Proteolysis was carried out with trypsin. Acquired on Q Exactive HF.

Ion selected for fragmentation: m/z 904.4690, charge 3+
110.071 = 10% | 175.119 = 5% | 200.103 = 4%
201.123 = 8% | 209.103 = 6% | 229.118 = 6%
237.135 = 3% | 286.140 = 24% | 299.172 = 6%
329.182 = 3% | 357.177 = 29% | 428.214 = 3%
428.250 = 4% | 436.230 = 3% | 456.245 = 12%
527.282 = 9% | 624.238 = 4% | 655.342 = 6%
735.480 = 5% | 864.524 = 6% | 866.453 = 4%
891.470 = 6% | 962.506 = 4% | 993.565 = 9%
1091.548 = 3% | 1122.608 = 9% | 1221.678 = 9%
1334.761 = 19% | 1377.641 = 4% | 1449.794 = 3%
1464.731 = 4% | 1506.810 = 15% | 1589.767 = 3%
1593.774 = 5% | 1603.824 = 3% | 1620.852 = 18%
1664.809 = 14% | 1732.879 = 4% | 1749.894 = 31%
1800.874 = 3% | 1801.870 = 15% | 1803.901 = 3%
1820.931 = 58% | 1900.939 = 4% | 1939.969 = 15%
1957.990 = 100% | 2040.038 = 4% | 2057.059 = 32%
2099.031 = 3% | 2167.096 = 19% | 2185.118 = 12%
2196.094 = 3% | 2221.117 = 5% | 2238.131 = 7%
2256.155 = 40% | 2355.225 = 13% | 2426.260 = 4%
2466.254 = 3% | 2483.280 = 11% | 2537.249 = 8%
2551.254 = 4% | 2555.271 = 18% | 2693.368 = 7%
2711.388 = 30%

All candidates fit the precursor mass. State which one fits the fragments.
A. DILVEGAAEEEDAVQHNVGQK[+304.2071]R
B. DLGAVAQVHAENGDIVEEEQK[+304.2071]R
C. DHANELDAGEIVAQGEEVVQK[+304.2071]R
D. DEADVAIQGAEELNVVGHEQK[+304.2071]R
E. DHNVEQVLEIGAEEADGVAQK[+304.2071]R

Answer: B
Looking at matched b and y ions, we get 5 for A, 29 for B, 3 for C, 4 for D and 3 for E.

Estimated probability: 99%
Annotated peaks:
- imm. H, 110.071
- y1, 175.119
- internal AQ, 200.103
- a2, 201.123
- internal HA, 209.103
- b2, 229.118
- internal VH, 237.135
- b3, 286.140
- internal VAQ, 299.172
- a4, 329.182
- b4, 357.177
- a5, 428.250
- internal AQVH, 436.230
- b5, 456.245
- b6, 527.282
- b7, 655.342
- y3, 735.480
- y4, 864.524
- y12-H2O²⁺, 866.453
- b9, 891.470
- b10, 962.506
- y5, 993.565
- b11, 1091.548
- y6, 1122.608
- y7, 1221.678
- y8, 1334.761
- b14, 1377.641
- y9, 1449.794
- y10, 1506.810
- y11-NH3, 1603.824
- y11, 1620.852
- y12-NH3, 1732.879
- y12, 1749.894
- y13-NH3, 1803.901
- y13, 1820.931
- y14-H2O, 1939.969
- y14, 1957.990
- y15-NH3, 2040.038
- y15, 2057.059
- y16-H2O, 2167.096
- y16, 2185.118
- y17-H2O, 2238.131
- y17, 2256.155
- y18, 2355.225
- y19, 2426.260
- y20-NH3, 2466.254
- y20, 2483.280
- prec, 2711.388